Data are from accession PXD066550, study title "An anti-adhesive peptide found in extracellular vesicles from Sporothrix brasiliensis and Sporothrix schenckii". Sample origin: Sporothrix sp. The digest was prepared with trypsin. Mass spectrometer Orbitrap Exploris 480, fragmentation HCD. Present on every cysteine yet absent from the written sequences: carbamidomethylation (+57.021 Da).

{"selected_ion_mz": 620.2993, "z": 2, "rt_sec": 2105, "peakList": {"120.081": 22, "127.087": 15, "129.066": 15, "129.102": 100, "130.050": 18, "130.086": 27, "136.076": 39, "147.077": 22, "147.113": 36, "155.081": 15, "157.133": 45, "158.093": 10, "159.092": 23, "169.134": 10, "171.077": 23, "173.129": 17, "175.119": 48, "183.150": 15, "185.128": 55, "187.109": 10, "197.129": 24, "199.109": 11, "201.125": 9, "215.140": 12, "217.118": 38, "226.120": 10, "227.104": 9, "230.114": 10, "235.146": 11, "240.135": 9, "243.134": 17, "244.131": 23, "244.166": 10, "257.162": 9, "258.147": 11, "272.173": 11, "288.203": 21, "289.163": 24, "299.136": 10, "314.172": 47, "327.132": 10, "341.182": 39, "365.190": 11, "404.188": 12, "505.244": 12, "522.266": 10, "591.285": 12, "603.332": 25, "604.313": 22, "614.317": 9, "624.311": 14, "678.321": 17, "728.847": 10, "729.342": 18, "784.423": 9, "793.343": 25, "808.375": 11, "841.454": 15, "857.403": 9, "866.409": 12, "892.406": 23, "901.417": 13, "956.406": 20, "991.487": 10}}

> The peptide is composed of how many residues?
Residues: 11.

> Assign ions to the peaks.
y1-H2O	129.102
y1-NH3	130.086
imm(Y)	136.076
y1	147.113
a2	157.133
b2	185.128
y3	365.190
y5	591.285
y6-CH4SO	614.317
y6	678.321
y7-CH4SO	729.342
y7	793.343
b8-H2O	857.403
y8-CH4SO	892.406
y8	956.406

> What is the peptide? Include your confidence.
ALVYDSPEAM(ox)K
Confidence in the match: confident, 99%

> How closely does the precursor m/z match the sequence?
The deviation from the calculated m/z of 620.2999 is -1.0 ppm.

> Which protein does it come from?
40S ribosomal protein S24 (SEUCBS140593_008819, A0ABP0CPS0, Sporothrix eucalyptigena), residues 76 to 86 (shared; other genes: 2).

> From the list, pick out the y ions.
y1, y3, y5, y6, y7 and y8.